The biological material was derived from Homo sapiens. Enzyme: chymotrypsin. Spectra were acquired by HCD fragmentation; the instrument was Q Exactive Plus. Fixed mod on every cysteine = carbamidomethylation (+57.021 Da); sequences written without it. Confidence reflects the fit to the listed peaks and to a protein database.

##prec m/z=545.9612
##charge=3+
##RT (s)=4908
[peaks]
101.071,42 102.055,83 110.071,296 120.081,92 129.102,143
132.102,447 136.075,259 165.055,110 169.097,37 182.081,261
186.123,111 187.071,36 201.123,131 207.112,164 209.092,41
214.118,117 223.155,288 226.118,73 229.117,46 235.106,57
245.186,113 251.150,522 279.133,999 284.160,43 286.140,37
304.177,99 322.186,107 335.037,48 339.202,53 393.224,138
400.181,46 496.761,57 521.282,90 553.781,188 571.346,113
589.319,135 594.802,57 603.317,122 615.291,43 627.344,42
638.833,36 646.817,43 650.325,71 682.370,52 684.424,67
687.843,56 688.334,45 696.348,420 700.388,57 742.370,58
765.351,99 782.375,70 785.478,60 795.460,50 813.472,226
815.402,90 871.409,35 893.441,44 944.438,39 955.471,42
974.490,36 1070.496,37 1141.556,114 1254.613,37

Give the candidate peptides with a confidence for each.
HLAAQEDKVNVADIL
Assignment confidence: secure, 99%

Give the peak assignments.
132.102,y(1)
245.186,y(2)
251.150,b(2)
322.186,b(3)
393.224,b(4)
521.282,b(5)
650.325,b(6)
765.351,b(7)
893.441,b(8)
496.761,b(9)^2+
553.781,b(10)^2+
603.317,b(11)^2+
638.833,b(12)^2+
696.348,b(13)^2+
304.177,b(3)-18
594.802,b(11)-17^2+
223.155,a(2)
186.123,internal VN-28
187.071,internal AD
201.123,internal DI-28
214.118,internal VN
229.117,internal DI
286.140,internal VAD
400.181,internal AAQE
101.071,imm. Q
102.055,imm. E
110.071,imm. H

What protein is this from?
Ankyrin-2 (ANK2, Q01484), residues 700 to 714.

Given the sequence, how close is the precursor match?
Compared with the calculated m/z (545.9615), the error amounts to -0.6 ppm.

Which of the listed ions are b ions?
b2, b3, b4, b5, b6, b7, b8, b9, b10, b11, b12 and b13.

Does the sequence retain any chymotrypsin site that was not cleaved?
1 found, after L2.